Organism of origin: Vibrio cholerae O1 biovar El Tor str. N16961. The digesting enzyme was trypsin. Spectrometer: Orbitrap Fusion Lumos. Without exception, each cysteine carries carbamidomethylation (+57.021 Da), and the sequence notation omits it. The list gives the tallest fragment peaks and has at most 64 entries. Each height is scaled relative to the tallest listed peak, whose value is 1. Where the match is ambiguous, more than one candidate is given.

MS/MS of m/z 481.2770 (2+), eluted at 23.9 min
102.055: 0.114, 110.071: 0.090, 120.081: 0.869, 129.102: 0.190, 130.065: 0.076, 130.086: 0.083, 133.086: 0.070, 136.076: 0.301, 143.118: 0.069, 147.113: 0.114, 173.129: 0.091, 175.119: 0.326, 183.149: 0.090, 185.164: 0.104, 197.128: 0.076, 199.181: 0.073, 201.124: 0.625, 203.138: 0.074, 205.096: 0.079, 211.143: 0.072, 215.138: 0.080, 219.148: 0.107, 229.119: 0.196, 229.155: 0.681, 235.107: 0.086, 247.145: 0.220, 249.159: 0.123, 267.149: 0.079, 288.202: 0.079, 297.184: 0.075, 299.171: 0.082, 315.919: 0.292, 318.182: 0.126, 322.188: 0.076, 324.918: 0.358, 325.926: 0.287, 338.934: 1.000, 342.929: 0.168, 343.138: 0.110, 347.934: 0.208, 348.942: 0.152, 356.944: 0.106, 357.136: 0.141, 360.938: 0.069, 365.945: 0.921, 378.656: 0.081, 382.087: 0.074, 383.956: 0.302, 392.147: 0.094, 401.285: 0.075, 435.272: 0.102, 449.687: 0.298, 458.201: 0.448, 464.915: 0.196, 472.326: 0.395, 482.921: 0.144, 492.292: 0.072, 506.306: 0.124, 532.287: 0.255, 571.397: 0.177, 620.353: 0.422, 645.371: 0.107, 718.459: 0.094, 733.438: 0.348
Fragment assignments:
Imm-F 120.081
a2+ 201.124
y5+ 620.353
y6+ 733.438
y1+ 175.119
b2+ 229.119
y4+ 506.306
y3+ 435.272
internal LNA 299.171
y2+ 322.188
Candidates: {"DLLNAIFR": 0.99}
Modified residues: none
Chemical formula: C44H72N12O12
Protein: Chemotaxis protein CheA (VC_2063, Q9KQD7)
Organism: Vibrio cholerae
Measured neutral mass: 960.539 Da